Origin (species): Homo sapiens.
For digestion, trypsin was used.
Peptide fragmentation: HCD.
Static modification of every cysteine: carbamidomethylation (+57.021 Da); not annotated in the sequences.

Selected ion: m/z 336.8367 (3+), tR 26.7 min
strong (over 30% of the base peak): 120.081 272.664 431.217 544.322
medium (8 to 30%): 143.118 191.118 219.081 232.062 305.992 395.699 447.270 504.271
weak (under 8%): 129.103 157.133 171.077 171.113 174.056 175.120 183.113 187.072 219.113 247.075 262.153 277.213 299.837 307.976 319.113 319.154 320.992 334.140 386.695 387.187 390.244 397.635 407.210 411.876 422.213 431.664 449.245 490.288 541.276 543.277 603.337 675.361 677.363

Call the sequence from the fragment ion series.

Precursor neutral mass is 1007.488 Da (m/z 336.8367, charge state 3+).

With water plus a proton (19.018) as the starting point, the y ladder from the C-terminus reads:
y1 175.120: +156.102 = R
y2 262.153: +87.033 = S
y3 390.244: +128.091 = K
y4 447.270: +57.026 = G
y5 544.322: +97.052 = P
y6 675.361: +131.039 = M
Whole peptide (MH+) minus the last y ion: 333.13 = a gap that fits F + W, or M(+15.99) + W (order open)

We read the b series from the N-terminus, starting from a proton (1.007):
b2 219.113: +218.106 = a gap that fits A + F (order open)
b3 334.140: +115.027 = D

Result: [gap 218.106]DMPGKSR, incomplete where a mass is shown.

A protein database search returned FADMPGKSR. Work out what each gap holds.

Gap 218.106 -> FA (218.106)
Whole peptide: calculated 1007.486 Da, measured 1007.488.

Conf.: 99%
Assigned peaks: 175.120 = y1; 262.153 = y2; 390.244 = y3; 447.270 = y4; 544.322 = y5; 272.664 = y5++; 675.361 = y6; 395.699 = y7++; 431.217 = y8++; 219.113 = b2; 334.140 = b3; 386.695 = y7-H2O++; 387.187 = y7-NH3++; 422.213 = y8-H2O++; 191.118 = a2; 187.072 = int(AD); 219.081 = int(DM-CO); 247.075 = int(DM); 120.081 = immonium F